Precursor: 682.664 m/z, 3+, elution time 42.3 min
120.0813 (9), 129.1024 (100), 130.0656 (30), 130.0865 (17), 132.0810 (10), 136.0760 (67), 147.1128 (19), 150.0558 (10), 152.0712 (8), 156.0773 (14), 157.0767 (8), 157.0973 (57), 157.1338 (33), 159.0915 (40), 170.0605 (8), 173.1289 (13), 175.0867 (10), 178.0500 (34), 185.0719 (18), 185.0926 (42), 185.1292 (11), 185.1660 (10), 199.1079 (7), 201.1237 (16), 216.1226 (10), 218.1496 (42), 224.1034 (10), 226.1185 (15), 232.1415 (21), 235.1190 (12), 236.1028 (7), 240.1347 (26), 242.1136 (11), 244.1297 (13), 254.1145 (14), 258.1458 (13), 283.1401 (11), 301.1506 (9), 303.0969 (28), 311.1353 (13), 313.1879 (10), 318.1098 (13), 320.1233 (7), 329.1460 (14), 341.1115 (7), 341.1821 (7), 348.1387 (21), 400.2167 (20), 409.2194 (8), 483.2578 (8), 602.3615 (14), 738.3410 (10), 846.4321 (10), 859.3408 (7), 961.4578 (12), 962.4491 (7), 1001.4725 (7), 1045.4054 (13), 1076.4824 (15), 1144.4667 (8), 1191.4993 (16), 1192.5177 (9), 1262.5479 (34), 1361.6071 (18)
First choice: SPSGVGSIVADDDEDRLDAK (confidence 0.90)
Modified residues: none
Chemical formula: C83H136N24O36
Theoretical neutral mass: 2044.9549 Da
Explained intensity: 48%
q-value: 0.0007
What each peak is:
| m/z | ion |
|---|---|
| 129.1024 | y(1)-H2O+ |
| 130.0865 | y(1)-NH3+ |
| 147.1128 | y(1)+ |
| 157.0973 | a(2)+ |
| 185.0926 | b(2)+ |
| 201.1237 | y(2)-NH3+ |
| 218.1496 | y(2)+ |
| 224.1034 | internal-PSG-H2O |
| 240.1347 | internal-GSI-H2O |
| 242.1136 | internal-PSG |
| 244.1297 | a(3)+ |
| 254.1145 | b(3)-H2O+ |
| 258.1458 | internal-GSI |
| 301.1506 | a(4)+ |
| 311.1353 | b(4)-H2O+ |
| 329.1460 | b(4)+ |
| 341.1821 | internal-PSGV |
| 602.3615 | y(5)+ |
| 846.4321 | y(7)+ |
| 961.4578 | y(8)+ |
| 1076.4824 | y(9)+ |
| 1191.4993 | y(10)+ |
| 1262.5479 | y(11)+ |
| 1361.6071 | y(12)+ |

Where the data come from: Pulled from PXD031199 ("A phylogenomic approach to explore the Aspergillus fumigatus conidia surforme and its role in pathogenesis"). Recorded for this sample: material: conidial surface peptides (trypsin shaving); medium: potato dextrose agar. Proteins were cut into peptides with trypsin. These spectra were measured on Q Exactive HF.